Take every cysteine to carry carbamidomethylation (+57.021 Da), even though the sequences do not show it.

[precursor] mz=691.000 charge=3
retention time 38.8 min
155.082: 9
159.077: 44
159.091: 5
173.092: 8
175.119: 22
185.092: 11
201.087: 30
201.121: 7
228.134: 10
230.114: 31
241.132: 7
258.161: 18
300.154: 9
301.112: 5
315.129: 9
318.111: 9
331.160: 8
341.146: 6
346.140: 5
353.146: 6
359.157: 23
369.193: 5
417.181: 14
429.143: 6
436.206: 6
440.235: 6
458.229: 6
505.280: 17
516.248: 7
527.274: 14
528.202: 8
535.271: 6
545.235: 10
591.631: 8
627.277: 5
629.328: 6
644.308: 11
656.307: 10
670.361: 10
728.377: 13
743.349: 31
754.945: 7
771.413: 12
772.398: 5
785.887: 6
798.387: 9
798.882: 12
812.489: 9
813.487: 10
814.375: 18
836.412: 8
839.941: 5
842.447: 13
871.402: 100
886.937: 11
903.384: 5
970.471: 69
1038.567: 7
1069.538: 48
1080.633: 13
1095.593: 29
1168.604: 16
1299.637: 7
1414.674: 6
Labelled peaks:
175.119 y1
369.193 y3
440.235 y4
527.274 y5
656.307 y6
743.349 y7
814.375 y8
871.402 y9
436.206 y9(2+)
970.471 y10
1069.538 y11
535.271 y11(2+)
1168.604 y12
1299.637 y13
1414.674 y14
159.077 b2
230.114 b3
359.157 b4
458.229 b5
903.384 b9
798.387 y16-H2O(2+)
798.882 y16-NH3(2+)
341.146 b4-H2O
331.160 a4
173.092 AE-CO internal
201.087 AE internal
228.134 VQ internal
300.154 AEV internal
315.129 QAD internal
318.111 ADM internal
417.181 ADMV internal
Call: SAAEVQADMVVVGASESAGHR
Posterior probability: 99%
Elemental formula: C84H139N27O32S
Backbone bonds with an ion: 17 of 20
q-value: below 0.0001
From protein: UspA domain-containing protein (FRAAL5540, Q0RED7)
Protein positions: 118-138
Protein's organism: Frankia alni
Neutral mass: 2069.978 Da
Residues the ladder does not order: S1-A2, Q6-A7, G19-H20

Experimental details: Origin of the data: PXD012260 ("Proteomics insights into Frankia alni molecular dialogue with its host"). Sampled organism(s): Frankia alni ACN14a. Experimental condition: strain: ACN14a. The protease here was trypsin. Acquired on Q Exactive.